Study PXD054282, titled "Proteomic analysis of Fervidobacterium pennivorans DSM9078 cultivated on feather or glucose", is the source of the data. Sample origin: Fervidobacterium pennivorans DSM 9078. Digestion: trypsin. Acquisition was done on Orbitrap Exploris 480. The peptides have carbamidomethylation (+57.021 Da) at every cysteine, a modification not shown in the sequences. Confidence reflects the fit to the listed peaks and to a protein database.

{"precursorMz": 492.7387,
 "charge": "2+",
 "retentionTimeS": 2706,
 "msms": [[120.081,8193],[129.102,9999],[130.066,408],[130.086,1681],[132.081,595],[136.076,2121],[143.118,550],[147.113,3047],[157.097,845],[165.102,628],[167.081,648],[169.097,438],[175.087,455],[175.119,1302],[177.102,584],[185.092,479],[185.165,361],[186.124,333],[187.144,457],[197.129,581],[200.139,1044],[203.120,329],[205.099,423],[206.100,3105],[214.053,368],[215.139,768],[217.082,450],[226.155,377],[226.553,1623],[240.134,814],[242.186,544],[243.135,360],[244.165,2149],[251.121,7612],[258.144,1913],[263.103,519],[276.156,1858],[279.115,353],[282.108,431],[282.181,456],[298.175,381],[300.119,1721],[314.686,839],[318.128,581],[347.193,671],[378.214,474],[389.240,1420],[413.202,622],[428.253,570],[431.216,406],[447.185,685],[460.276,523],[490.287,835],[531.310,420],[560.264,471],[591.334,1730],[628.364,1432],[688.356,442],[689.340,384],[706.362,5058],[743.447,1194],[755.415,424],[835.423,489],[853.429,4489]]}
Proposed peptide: MFDTTLEK, 0.99
Elemental formula: C43H69N9O15S
Monoisotopic mass: 983.4634 Da
Mass error: -0.5 ppm
Matched intensity: 65%
Cleavages seen: 7 of 7
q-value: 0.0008
From protein: Arginine--tRNA ligase (argS, H9UA12)
Position in protein: 231-238
Organism: Fervidobacterium pennivorans
Neutral mass: 983.463 Da
Fragment matches:
Imm-F 120.081
y1-H2O 129.102
y1-NH3 130.086
y1 147.113
int(TL-CO) 187.144
int(TL-H2O) 197.129
int(TL) 215.139
int(DT) 217.082
int(LE) 243.135
a2 251.121
y2-H2O 258.144
int(FD) 263.103
y2 276.156
b2 279.115
int(DTT-H2O) 300.119
int(DTT) 318.128
y3 389.240
int(DTTL) 431.216
y4 490.287
y5 591.334
y6-H2O 688.356
y6-NH3 689.340
y6 706.362
y7-H2O 835.423
y7 853.429